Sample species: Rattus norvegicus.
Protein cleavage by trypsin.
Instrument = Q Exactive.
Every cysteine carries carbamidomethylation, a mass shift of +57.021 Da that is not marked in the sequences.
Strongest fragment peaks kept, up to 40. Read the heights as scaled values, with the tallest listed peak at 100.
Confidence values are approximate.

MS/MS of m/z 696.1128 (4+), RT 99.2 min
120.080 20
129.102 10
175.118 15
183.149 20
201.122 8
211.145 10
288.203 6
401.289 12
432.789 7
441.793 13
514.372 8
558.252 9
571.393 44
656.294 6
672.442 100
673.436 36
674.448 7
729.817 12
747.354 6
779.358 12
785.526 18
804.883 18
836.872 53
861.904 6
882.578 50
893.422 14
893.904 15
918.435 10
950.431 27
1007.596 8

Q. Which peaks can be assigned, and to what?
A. y1 (175.118), y2 (288.203), y3 (401.289), y4 (514.372), y5 (571.393), y6 (672.442), y7 (785.526), y8 (882.578), y8^2 (441.793), b11^2 (656.294), b13^2 (779.358), b14^2 (836.872), b14^3 (558.252), b15^2 (893.422), b16^2 (950.431), y8-H2O^2 (432.789), internal PL-CO (183.149), internal PL (211.145), immonium F (120.080)

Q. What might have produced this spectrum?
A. GM[Oxidation]RPNKEEHESFVDINPLTGIILR
ID confidence: confident
Lower-ranked matches: n/a

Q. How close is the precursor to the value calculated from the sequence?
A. Calc. m/z 696.1143, error -2.1 ppm.

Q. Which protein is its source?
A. Lysosome membrane protein 2 (Scarb2, P27615), residues 355 to 378.